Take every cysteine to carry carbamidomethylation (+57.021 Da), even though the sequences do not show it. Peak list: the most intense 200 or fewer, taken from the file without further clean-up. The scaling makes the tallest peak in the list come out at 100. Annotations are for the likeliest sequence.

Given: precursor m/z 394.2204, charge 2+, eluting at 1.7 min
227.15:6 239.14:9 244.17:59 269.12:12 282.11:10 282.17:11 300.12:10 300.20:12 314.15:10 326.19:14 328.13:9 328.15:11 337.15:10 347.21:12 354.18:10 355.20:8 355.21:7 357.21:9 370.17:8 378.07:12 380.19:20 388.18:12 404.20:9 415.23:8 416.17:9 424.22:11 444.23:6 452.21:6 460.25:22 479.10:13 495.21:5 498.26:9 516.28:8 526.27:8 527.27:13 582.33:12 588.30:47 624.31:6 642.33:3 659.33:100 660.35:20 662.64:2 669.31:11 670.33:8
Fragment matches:
- 244.17: y(2)+
- 588.30: y(6)+
- 659.33: y(7)+
- 415.23: b(5)+
- 355.20: y(3)-H2O+
- 526.27: b(6)-H2O+
- 624.31: b(7)-NH3+
Candidates, best first: {"KAGASEPK": "firm, 98%"}
PTMs: none | Monoisotopic mass: 786.4236 Da | Protein's organism: Caulobacter vibrioides | Precursor neutral mass: 786.426 Da | Order not shown by the fragments: G3-S5, P7-K8

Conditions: The biological material was derived from Caulobacter vibrioides NA1000. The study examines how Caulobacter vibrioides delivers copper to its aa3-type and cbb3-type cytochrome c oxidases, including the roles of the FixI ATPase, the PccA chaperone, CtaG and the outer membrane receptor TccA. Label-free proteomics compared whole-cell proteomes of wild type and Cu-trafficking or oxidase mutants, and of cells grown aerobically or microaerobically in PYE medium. The sample: strain: NA1000; material: whole cells. Proteolysis: trypsin. The measurements were made on timsTOF Pro.